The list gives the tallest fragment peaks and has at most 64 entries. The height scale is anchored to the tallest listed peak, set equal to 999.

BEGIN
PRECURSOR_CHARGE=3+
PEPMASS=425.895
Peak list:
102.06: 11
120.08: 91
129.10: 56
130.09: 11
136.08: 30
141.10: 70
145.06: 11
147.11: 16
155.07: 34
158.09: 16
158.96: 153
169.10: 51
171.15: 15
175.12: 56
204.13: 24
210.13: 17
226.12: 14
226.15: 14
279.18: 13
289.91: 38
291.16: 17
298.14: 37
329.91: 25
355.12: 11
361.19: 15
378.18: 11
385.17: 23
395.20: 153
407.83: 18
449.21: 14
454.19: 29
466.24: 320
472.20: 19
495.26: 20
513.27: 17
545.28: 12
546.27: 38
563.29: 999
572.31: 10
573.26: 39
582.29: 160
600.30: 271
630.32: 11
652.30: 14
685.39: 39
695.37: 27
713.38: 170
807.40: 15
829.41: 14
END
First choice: KPAESSLPAGYR (99%)
Modified residues: none
Molecular formula: C56H90N16O18
Explained intensity: 79%
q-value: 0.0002
Protein match: Uncharacterized protein (NVIE_011680, A0A060HJI1)
Order taken from the database: K1-P2, A3-S5, G10-Y11
Explained peaks: y1 175.12, y3 395.20, y4 466.24, y5 563.29, b2 226.15, b5 513.27, b6 600.30, b7 713.38, y1-NH3 158.09, y3-NH3 378.18, y4-NH3 449.21, y5-NH3 546.27, b3-H2O 279.18, b5-H2O 495.26, b6-H2O 582.29, b7-H2O 695.37, a6 572.31, a7 685.39, internal-PA-CO 141.10, internal-PA 169.10, internal-PAG 226.12, internal-PAE 298.14, internal-PAES 385.17, internal-PAESS 472.20, E immonium 102.06, Y immonium 136.08

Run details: Sample species: Nitrososphaera viennensis EN76. Conditions of this sample: strain: EN76; material: membrane fraction; medium: freshwater medium with ammonium chloride and pyruvate; setting: continuous bioreactor culture; extract: n-dodecyl-beta-D-maltoside solubilised membrane proteins, gel bands. Digestion protease: trypsin. The spectra were recorded on Q Exactive HF. Fragments with a clear isotope pattern were recalculated as singly charged ions.